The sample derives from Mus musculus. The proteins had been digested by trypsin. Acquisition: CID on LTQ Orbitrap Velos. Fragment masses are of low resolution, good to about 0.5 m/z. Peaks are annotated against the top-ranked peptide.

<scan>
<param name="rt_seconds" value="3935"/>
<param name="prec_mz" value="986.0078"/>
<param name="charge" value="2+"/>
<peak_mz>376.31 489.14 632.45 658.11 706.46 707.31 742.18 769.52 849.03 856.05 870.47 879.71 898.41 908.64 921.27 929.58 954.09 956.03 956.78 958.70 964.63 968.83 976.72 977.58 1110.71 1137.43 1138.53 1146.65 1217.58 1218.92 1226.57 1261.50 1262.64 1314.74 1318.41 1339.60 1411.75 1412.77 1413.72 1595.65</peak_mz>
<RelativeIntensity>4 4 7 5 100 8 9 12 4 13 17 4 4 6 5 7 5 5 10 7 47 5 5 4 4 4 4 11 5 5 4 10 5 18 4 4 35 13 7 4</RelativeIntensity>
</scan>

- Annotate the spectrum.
  376.31: y_1 +K[+229.1629]
632.45: y_3 +QQ
769.52: y_4 +H
870.47: y_5 +T
1146.65: y_7 +YL
1217.58: y_8 +A
1314.74: y_9 +P
658.11: y_9^2+
1411.75: y_10 +P
706.46: y_10^2+
742.18: y_11^2+ +A
856.05: y_12^2+ +C[+125.0477]
929.58: y_13^2+ +F
489.14: b_3 +[+42.0106]-AFC[+125.0477]
1339.60: b_11
1595.65: b_13 +QQ
1412.77: y_10 13C

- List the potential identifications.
  [+42.0106]-AFC[+125.0477]APPAYLTHQQK[+229.1629], near certain

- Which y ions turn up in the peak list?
  y1, y3, y4, y5, y7, y8, y9, y10, y11, y12 and y13.

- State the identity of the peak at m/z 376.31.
  m/z 376.31 is labelled y_1, which refers to the last residue (K), charge 1+.

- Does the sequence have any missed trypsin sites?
  No site was missed.

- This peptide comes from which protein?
  NADH dehydrogenase [ubiquinone] 1 beta subcomplex subunit 9 (Ndufb9, Q9CQJ8), residues 2 to 15.